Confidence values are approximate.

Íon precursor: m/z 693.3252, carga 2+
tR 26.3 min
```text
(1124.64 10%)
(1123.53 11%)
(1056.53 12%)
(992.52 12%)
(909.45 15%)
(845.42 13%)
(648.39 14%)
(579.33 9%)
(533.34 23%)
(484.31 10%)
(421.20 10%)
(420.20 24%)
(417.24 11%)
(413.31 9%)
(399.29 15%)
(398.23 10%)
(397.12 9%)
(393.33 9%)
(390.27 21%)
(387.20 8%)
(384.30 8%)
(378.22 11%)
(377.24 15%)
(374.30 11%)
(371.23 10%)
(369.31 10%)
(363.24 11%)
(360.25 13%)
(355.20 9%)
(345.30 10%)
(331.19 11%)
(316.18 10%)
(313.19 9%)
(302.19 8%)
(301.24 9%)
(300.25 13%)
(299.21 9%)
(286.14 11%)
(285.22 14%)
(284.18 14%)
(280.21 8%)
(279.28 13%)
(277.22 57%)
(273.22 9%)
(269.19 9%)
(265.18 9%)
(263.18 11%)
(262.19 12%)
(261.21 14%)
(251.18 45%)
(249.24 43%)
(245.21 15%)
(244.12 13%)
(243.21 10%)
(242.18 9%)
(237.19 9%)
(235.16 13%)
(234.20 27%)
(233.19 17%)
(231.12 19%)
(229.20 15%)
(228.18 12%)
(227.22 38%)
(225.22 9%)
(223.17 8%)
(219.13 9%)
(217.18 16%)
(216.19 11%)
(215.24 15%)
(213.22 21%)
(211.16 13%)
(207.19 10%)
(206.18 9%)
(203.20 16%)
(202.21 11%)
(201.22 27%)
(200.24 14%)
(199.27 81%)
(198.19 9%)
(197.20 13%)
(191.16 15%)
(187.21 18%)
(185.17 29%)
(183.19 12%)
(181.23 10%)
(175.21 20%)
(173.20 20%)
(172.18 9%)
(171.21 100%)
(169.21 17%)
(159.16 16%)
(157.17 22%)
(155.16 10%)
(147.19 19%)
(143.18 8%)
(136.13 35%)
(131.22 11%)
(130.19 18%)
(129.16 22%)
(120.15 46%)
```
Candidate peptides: {"VVMFNM(+15.99)DIGESK": "99%"}
Molecular formula: C59H96N14O20S2
Calculated monoisotopic mass: 1384.6367 Da
Backbone bonds with an ion: 10 of 11
Source protein: Transmembrane emp24 domain-containing protein (552602, A0A7M7GTG7)
Position in protein: 104-115
Neutral mass: 1384.636 Da
Order not fixed by the main ion series: none
Explained peaks:
* 171.21 = a2
* 199.27 = b2
* 120.15 = imm(F)
* 234.20 = y2
* 420.20 = y4
* 533.34 = y5
* 129.16 = y1-H2O
* 147.19 = y1
* 217.18 = y2-NH3
* 909.45 = y8
* 648.39 = y6
* 1056.53 = y9
* 363.24 = y3
* 398.23 = y7^2
* 181.23 = b2-H2O

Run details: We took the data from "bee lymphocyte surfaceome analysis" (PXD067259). Taxon: Apis mellifera. Sample details: material: hemocytes; extract: cell-surface tryptic shaving peptides. The peptides result from digestion with trypsin. Instrument = Orbitrap Exploris 240; fragmentation = HCD. Fragment masses are of low resolution, good to about 0.5 m/z.